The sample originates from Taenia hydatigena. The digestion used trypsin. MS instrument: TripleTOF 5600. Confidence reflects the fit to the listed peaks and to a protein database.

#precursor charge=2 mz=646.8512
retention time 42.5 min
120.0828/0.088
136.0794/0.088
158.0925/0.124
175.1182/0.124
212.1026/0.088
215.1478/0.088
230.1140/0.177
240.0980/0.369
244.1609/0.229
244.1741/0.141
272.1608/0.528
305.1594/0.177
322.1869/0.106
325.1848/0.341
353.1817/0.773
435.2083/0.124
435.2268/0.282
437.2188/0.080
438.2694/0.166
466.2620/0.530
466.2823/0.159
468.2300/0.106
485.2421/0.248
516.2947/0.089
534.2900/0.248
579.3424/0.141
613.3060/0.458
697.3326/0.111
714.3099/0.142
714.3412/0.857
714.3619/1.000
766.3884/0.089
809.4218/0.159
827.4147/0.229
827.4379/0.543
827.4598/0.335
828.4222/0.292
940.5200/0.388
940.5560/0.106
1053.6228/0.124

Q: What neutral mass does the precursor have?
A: Subtract 1.00728 from the m/z and multiply the result by 2: 1291.688 Da.

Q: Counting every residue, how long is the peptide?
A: 10 amino acid residues.

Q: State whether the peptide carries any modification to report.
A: Yes. Reportable: cyclisation to pyroglutamate on the N-terminus.

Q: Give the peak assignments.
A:
y1 +R: 175.1182
y2 +F: 322.1869
y3 +Y: 485.2421
y4 +Q: 613.3060
y5 +T: 714.3619
y6 +L: 827.4379
y7 +L: 940.5200
y8 +L: 1053.6228
b2 +[Gln->pyro-Glu]-QQ: 240.0980
b3 +L: 353.1817
b4 +L: 466.2620
b5 +L: 579.3424
y1-17: 158.0925
y2-17: 305.1594
y3-17: 468.2300
y5-17: 697.3326
y6-18: 809.4218
a2: 212.1026
a3: 325.1848
a4: 438.2694
int TQ: 230.1140
Imm-F: 120.0828

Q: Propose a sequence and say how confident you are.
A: [Gln->pyro-Glu]-QQLLLTQYFR
Assignment confidence: high

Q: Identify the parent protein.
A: Periplasmic heavy metal sensor (TASK_LOCUS8650, A0A0R3WD24, Taenia asiatica), residues 68 to 77.

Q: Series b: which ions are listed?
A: b2, b3, b4 and b5.

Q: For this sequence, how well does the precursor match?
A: The m/z calculates to 646.8535, so the error is -3.6 ppm.